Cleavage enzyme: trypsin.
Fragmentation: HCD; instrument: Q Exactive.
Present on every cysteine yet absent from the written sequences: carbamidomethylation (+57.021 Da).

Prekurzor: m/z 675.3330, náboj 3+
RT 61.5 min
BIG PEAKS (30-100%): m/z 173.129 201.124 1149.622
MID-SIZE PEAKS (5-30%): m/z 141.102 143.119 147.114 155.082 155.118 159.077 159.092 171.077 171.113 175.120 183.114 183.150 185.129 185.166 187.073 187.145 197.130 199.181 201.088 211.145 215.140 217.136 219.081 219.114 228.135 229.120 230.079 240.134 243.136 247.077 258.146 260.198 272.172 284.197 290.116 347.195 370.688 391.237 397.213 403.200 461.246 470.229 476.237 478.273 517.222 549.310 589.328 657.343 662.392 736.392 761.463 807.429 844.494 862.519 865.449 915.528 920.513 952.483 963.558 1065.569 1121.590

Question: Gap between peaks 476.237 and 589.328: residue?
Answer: It works out to 113.091, which fits leucine or isoleucine (L/I) (residue mass 113.084).

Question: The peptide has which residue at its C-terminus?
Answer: K, lysine.

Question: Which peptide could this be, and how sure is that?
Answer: RKNEEM[Oxidation]NDAIAFLEAEK
P(correct): 0.99

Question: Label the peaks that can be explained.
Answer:
m/z 147.114: y1
m/z 258.146: y2-18
m/z 347.195: y3
m/z 476.237: y4
m/z 517.222: b8^2
m/z 589.328: y5
m/z 736.392: y6
m/z 807.429: y7
m/z 920.513: y8

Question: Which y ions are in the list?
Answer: y1, y3, y4, y5, y6, y7 and y8.

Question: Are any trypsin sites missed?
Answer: The chain stayed uncut after R1 and K2, which makes 2.